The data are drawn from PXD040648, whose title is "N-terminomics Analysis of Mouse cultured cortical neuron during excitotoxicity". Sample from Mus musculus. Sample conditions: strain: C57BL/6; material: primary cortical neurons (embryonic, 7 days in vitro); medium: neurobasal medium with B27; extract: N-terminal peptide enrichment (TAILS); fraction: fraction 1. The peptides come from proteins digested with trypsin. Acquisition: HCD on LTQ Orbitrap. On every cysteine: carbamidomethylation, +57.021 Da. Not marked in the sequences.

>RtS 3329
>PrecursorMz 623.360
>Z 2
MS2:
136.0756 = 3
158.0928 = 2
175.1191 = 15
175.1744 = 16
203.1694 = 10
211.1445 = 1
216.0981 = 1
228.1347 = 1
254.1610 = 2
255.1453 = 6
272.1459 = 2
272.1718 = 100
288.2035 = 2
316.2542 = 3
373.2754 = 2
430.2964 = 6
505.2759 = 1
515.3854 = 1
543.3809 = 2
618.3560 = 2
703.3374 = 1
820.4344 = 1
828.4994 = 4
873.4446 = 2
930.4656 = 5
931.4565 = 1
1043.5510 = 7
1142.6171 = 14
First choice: [Dimethyl:2H(4)]-AVLGGLSQTDPR
Confidence: 90%
Modified residues: a deuterated dimethyl label on the N-terminus; Formula: C53H88[2H]4N16O18; Theoretical neutral mass: 1244.7027 Da; Intensity explained: 92%; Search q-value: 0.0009; Source protein: Protein phosphatase PTC7 homolog (Pptc7, Q6NVE9); Position in protein: 14-25; Species: Mus musculus; Observed mass: 1244.705 Da; Stretches of unproven order: S7-D10
Fragment annotation: y1-NH3 = 158.0928; y1 = 175.1191; a2 = 175.1744; b2 = 203.1694; internal SQ = 216.0981; internal LGG = 228.1347; y2-H2O = 254.1610; y2-NH3 = 255.1453; y2 = 272.1718; b3 = 316.2542; b4 = 373.2754; b5 = 430.2964; a6 = 515.3854; b6 = 543.3809; y6 = 703.3374; y8 = 873.4446; y9 = 930.4656; y10 = 1043.5510; y11 = 1142.6171